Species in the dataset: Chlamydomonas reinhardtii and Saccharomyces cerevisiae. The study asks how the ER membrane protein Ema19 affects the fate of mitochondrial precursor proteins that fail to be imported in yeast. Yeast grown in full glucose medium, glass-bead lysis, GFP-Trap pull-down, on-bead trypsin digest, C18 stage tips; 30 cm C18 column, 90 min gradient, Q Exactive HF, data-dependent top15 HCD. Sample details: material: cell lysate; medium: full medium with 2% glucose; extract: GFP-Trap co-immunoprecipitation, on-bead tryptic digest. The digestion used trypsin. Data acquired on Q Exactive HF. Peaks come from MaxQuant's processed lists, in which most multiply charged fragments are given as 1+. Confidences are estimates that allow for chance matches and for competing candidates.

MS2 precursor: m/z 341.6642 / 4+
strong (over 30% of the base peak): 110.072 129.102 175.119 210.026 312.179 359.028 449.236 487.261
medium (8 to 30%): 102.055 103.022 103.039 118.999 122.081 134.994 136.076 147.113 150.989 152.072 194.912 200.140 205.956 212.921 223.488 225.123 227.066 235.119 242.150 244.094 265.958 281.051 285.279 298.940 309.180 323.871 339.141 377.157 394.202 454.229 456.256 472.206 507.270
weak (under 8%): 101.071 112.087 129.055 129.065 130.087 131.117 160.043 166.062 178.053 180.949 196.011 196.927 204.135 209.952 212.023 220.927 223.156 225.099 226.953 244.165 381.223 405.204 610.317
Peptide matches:
#1 IQDDSENIHHR [confident]
Calculated monoisotopic mass: 1362.6276 Da
Precursor error: +0.0 ppm
Share of listed intensity explained: 25%
Neutral mass: 1362.628 Da
Residues whose order the peaks leave open: I1-Q2, S5-I8
Ions assigned: y1 at 175.119; imm(H) at 110.072; y3 at 449.236; y2 at 312.179; y3²⁺ at 225.123; b2 at 242.150; imm(E) at 102.055; y6-H2O²⁺ at 394.202; b4 at 472.206; imm(Q) at 101.071; imm(R-NH3) at 112.087